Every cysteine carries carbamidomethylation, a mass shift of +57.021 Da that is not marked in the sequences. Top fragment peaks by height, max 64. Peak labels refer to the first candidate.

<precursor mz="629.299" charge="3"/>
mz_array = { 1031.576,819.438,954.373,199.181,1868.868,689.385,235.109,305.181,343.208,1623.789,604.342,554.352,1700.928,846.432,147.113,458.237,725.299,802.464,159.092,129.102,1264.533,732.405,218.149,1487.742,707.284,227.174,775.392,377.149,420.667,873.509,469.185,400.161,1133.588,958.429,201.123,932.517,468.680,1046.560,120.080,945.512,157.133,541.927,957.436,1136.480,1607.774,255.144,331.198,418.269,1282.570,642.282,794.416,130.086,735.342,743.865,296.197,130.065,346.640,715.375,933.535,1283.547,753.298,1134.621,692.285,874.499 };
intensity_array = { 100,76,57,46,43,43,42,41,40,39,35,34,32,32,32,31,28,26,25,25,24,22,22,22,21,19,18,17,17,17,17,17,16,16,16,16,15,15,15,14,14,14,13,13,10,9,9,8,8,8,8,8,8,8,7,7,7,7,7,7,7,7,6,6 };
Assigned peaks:
120.080	immonium F
129.102	y1-18
130.086	y1-17
147.113	y1
159.092	immonium W
201.123	y2-17
218.149	y2
235.109	a2
305.181	y3
377.149	b6(2+)
400.161	b3
418.269	y4
420.667	b7(2+)
458.237	internal-WLSA
468.680	b8-18(2+)
469.185	b8-18(2+) isotope
604.342	y5
715.375	y6-17
725.299	a6
732.405	y6
735.342	y13-17(2+)
743.865	y13(2+)
753.298	b6
819.438	y7
932.517	y8
954.373	b8
1046.560	y9
1133.588	y10
1136.480	b10-18
1264.533	b11-18
1623.789	y14
Hits:
1) DFHDTHSNLSQWLSAK (very strong, 99%)
Calculated mass: 1884.8755 Da
Bonds covered: 12 of 15
Measured neutral mass: 1884.875 Da

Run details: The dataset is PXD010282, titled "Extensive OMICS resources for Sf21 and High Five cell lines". Organisms in this study: Spodoptera frugiperda and Trichoplusia ni. Conditions of this sample: strain: High Five; material: cells; extract: tryptic peptides, high pH reversed-phase prefractionated; method: MaxQuant Andromeda peak list, HCD FTMS. Enzyme: trypsin. These are deconvoluted peaks, so an ion of higher charge, the precursor included, can appear at its 1+ m/z.